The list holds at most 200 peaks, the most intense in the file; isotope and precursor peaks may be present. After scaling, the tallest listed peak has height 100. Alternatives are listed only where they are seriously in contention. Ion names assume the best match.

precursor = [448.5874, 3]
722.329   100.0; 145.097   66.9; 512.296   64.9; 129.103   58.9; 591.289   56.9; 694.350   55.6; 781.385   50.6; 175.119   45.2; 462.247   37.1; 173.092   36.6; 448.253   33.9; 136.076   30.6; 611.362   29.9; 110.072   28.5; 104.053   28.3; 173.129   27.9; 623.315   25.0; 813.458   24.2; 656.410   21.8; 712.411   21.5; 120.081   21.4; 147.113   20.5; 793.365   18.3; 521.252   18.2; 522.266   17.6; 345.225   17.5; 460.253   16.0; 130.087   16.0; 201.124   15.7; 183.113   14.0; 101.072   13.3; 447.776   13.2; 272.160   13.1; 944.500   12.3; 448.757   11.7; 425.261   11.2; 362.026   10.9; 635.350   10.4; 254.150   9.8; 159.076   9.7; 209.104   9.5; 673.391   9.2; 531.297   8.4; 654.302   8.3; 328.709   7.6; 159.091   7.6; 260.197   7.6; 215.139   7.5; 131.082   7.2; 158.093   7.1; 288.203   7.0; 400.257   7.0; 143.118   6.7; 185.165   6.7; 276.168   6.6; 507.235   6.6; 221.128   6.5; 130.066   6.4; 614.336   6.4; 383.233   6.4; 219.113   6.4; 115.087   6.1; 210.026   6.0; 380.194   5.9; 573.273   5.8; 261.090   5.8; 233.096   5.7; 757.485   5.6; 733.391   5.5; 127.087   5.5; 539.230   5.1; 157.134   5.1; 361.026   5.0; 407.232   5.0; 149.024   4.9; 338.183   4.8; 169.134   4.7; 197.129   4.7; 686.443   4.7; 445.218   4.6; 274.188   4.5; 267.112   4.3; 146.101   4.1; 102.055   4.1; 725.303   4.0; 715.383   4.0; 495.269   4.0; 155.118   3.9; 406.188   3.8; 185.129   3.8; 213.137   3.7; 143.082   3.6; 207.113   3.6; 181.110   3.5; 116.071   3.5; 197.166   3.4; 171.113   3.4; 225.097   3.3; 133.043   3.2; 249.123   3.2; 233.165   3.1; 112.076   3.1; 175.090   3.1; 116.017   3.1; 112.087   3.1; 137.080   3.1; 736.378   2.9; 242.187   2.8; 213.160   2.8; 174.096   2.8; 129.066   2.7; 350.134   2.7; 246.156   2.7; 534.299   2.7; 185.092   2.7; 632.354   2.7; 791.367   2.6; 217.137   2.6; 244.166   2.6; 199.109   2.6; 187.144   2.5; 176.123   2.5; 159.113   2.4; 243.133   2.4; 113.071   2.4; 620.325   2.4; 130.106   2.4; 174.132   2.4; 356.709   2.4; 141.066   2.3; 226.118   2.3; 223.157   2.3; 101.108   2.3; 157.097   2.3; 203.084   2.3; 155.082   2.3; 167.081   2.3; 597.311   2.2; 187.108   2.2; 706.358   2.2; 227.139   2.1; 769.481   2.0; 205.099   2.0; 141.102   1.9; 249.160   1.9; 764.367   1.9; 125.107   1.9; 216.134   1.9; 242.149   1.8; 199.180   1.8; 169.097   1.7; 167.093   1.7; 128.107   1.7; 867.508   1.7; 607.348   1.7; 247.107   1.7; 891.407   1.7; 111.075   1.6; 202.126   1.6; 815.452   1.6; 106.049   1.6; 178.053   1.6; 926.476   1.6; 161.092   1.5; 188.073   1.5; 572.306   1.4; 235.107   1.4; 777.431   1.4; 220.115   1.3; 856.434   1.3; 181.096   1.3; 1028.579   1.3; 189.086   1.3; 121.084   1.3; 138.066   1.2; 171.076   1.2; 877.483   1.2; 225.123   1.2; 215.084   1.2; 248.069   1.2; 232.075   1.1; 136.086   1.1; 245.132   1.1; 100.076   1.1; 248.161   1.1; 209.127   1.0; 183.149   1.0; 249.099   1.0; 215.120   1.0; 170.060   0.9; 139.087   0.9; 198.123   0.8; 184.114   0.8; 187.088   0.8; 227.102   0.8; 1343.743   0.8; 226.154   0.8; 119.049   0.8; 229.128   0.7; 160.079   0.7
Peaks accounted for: 101.108 (a1), 104.053 (immonium M), 110.072 (immonium H), 111.075 (immonium H M+1), 112.087 (immonium R-NH3), 158.093 (y1-NH3), 175.119 (y1), 176.123 (y1 M+1), 198.123 (b2-H2O), 199.109 (b2-NH3), 213.137 (y3++), 216.134 (b2), 254.150 (int SAL-H2O), 272.160 (int SAL), 288.203 (y2), 338.183 (int SHL), 356.709 (y6++), 383.233 (b4-NH3), 400.257 (b4), 407.232 (y7++), 425.261 (y3), 460.253 (b9++), 495.269 (y4-NH3), 512.296 (y4), 531.297 (b5), 611.362 (y5), 614.336 (b6-H2O), 712.411 (y6), 715.383 (b7-H2O), 733.391 (b7), 813.458 (y7), 944.500 (y8), 1343.743 (prec)
Hits: {"KSALMTTVSHLR": 0.99}
Mods: none
Monoisotopic mass: 1342.7391 Da
Share of listed intensity explained: 24%
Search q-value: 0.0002
Protein match: Uncharacterized protein (Tb10.61.2210, Q388F2)
Precursor neutral mass: 1342.740 Da
Residues whose order the peaks leave open: K1-S2, A3-L4

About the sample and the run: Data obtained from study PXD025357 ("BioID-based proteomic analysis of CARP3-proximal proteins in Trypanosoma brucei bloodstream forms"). Sample from Trypanosoma brucei. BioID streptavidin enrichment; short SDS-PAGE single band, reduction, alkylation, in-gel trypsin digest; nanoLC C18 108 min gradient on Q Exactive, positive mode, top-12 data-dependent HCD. Proteins were proteolysed with trypsin. Instrument | Q Exactive. The software merged each recognised isotope cluster into one peak at charge 1.